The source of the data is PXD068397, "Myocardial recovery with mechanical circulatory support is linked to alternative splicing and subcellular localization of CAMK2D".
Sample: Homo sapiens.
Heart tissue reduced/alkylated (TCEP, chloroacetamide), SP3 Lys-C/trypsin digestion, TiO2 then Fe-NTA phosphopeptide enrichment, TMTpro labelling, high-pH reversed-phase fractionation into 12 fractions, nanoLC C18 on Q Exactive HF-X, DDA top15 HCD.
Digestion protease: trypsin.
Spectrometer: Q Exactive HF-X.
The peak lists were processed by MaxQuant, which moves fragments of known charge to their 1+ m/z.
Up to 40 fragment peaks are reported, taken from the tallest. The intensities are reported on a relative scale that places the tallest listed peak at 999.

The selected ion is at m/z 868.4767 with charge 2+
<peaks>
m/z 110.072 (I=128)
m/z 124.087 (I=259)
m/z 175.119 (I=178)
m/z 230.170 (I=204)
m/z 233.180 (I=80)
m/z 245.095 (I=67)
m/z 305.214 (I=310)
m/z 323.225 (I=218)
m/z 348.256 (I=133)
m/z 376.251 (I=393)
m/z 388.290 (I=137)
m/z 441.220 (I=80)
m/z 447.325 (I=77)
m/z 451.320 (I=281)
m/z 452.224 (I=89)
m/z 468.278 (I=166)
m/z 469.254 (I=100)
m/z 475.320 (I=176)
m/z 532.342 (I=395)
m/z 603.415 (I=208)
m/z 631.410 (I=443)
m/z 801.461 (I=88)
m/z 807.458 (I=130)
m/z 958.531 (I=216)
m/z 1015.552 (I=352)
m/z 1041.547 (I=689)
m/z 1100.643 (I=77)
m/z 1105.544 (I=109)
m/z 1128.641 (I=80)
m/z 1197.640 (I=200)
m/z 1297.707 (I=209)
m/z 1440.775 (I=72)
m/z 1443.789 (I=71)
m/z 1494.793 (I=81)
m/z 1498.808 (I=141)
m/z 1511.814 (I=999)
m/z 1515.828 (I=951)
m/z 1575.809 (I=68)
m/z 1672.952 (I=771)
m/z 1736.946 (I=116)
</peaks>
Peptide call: (+304.21)-AVGVPALGFSPM(+15.99)NR (highly likely)
Mods: a TMTpro tag on the N-terminus and oxidation on M12
Precursor error: -1.3 ppm
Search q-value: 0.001
Taxon: Homo sapiens
Annotation: 175.119 y1; 305.214 whole tag; 348.256 a1; 376.251 b1; 447.325 a2; 469.254 y4-CH4SO; 475.320 b2; 532.342 b3; 603.415 a4; 631.410 b4; 1041.547 y10-CH4SO; 1105.544 y10; 1197.640 y12-CH4SO